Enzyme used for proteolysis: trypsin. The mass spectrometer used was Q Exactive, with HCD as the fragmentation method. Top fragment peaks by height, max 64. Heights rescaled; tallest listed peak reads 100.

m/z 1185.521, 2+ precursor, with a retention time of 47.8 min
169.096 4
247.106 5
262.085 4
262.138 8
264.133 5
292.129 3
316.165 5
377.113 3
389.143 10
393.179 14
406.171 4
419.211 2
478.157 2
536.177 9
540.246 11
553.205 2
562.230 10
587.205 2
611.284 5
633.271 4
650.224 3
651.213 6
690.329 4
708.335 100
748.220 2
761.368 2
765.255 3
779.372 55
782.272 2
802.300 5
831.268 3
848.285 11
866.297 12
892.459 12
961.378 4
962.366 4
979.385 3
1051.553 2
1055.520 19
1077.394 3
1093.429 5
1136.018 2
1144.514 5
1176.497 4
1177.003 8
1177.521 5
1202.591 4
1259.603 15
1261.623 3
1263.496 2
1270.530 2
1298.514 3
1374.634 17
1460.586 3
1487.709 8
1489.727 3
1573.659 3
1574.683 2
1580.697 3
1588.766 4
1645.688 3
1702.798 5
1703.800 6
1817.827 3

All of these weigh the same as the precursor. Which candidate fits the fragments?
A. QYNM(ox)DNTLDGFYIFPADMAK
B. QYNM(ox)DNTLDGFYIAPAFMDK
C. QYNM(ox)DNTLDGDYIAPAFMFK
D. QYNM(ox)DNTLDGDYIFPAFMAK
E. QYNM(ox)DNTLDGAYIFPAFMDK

Select B (QYNM(ox)DNTLDGFYIAPAFMDK).

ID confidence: 0.99
Fragment assignments: y6 = 708.34, y7 = 779.37, y9 = 1055.52, y12 = 1374.63, y11 = 1259.60, y3 = 393.18, y8 = 892.46, b7-NH3 = 866.30, y4 = 540.25, PAFMD internal = 562.23, b3-NH3 = 389.14, b4-NH3 = 536.18, y13 = 1487.71, y2 = 262.14, precursor-NH3 2+ = 1177.00, b5-NH3 = 651.21, y15 isotope = 1703.80, PAF internal = 316.17, y5 = 611.28, y15 = 1702.80, b9-H2O = 1093.43, a2 = 264.13, y6-H2O = 690.33, y14 = 1588.77, NM(ox) internal = 262.09, y10 = 1202.59, AP internal = 169.10, b3 = 406.17, b14-NH3 = 1645.69, b5-H2O = 650.22, NM(ox)D internal = 377.11, y16 = 1817.83, b8-NH3 = 979.39, b6-NH3 = 765.26, b2 = 292.13, b13-H2O = 1573.66, b12-H2O = 1460.59, b6 = 782.27, y7-H2O = 761.37, b4 = 553.21, M(ox)DNT internal = 478.16